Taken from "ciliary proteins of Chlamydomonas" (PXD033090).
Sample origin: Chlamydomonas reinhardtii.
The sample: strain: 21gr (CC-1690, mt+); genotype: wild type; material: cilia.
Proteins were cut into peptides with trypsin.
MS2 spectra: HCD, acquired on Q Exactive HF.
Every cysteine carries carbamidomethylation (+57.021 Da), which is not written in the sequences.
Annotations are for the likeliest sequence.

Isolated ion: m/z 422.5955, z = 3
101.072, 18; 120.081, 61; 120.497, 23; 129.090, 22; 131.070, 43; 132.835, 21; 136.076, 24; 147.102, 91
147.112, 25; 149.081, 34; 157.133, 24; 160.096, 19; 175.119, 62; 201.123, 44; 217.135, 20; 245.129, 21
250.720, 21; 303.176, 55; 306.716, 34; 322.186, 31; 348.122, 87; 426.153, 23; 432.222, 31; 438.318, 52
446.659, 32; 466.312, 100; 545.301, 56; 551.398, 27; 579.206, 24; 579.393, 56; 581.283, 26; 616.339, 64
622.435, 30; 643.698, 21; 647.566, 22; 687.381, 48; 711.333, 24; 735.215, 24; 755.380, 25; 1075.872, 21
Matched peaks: 175.12 [y1 +R]; 303.18 [y2 +Q]; 432.22 [y3 +E]; 545.30 [y4 +L]; 616.34 [y5 +A]; 687.38 [y6 +A]; 466.31 [b4]; 579.39 [b5 +L]; 120.08 [b2-NH3++]; 438.32 [a4]; 551.40 [a5]; 101.07 [immonium Q]
Putative IDs:
1) RVPLLAALEQR	99%
PTMs: none
Precursor mass error: +2.5 ppm
Bond coverage: 7 of 10
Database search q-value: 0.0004
Organism: Chlamydomonas reinhardtii
Residues the ladder does not order: R1-L4